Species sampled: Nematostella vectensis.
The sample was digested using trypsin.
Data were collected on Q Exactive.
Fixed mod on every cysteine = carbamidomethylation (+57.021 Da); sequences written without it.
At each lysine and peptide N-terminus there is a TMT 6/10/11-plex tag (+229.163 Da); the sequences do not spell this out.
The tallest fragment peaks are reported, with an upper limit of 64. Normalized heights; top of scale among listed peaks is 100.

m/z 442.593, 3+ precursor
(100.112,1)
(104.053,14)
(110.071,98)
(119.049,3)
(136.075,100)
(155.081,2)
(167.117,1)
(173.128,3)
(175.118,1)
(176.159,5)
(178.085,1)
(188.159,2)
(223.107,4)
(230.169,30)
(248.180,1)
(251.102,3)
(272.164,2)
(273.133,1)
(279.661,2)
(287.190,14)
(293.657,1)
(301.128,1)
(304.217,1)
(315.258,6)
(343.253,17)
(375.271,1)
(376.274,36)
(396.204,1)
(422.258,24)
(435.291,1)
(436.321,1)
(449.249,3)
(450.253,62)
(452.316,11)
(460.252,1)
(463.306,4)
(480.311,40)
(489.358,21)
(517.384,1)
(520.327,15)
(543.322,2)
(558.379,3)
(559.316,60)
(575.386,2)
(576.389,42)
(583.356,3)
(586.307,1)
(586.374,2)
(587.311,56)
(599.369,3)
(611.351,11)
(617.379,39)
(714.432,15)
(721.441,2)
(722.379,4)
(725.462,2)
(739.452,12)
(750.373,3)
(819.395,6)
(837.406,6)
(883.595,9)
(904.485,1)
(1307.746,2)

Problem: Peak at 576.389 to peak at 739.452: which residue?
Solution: It works out to 163.063, which fits tyrosine (Y) (residue mass 163.063).

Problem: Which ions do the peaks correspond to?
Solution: y1 +K (376.274); y2 +L (489.358); y3 +S (576.389); y4 +Y (739.452); b1 +G (287.190); b2 +Y (450.253); b3 +H (587.311); b4 +Y (750.373); b5 +S (837.406); y3-18 (558.379); y4-18 (721.441); b5-18 (819.395); a2 (422.258); a3 (559.316); a4 (722.379); int(YS-28) (223.107); int(YS) (251.102); int(YH-28) (273.133); int(YH) (301.128); imm(H) (110.071); imm(Y) (136.075); intact tag (230.169)

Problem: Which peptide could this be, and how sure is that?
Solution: GYHYSLK
Reliability: almost certain

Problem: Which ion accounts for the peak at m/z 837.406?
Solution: The annotation at m/z 837.406 is b5, which stands for the first 5 residues (GYHYS), charge 1+.

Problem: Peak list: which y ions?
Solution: y1, y2, y3 and y4.

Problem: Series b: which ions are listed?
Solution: b1, b2, b3, b4 and b5.